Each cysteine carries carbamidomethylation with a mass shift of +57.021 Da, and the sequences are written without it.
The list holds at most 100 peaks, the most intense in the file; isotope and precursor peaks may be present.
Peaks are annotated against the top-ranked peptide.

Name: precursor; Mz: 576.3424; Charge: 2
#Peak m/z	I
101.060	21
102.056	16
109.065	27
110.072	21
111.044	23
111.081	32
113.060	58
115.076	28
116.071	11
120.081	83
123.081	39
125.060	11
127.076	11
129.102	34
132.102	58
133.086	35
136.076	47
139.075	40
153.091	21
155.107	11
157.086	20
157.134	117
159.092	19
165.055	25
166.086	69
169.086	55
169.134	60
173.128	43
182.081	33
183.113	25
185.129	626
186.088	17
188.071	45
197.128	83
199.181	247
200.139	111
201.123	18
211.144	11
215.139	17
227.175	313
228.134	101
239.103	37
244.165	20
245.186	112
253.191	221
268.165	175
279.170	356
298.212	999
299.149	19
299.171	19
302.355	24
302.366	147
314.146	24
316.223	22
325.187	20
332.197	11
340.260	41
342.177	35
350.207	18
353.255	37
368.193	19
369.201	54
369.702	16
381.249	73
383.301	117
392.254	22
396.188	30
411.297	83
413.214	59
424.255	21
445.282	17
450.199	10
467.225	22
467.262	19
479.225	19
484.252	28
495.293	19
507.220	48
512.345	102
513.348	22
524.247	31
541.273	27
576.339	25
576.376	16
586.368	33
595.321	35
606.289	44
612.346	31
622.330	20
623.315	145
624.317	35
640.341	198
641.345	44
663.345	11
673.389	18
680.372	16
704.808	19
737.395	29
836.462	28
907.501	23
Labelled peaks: 298.212: y3-H2O, 227.175: y2-H2O, 640.341: b7, 623.315: b7-NH3, 245.186: y2, 200.139: a2, 512.345: y5, 228.134: b2, 413.214: b4, 132.102: y1, 641.345: b7 M+1, 342.177: b3, 624.317: b7-NH3 M+1, 524.247: b6-NH3, 612.346: a7, 396.188: b4-NH3, 737.395: b8, 484.252: b5, 836.462: b9, 541.273: b6, 576.339: precursor++, 907.501: b10, 316.223: y3, 513.348: y5 M+1, 467.225: b5-NH3, 622.330: b7-H2O
Candidate peptides:
  NLNAAGVPVALL, probability 99%
Chemical formula: C52H90N14O15
Matched intensity: 40%
Bonds covered: 10 of 11
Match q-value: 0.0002
Specificity: one end was not made by the enzyme
Residues the ladder does not order: N1-L2

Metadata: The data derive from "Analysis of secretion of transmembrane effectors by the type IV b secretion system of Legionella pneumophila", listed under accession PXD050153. Species of origin: Legionella pneumophila. The digest was prepared with trypsin. The instrument was Q Exactive, and the fragmentation method was HCD.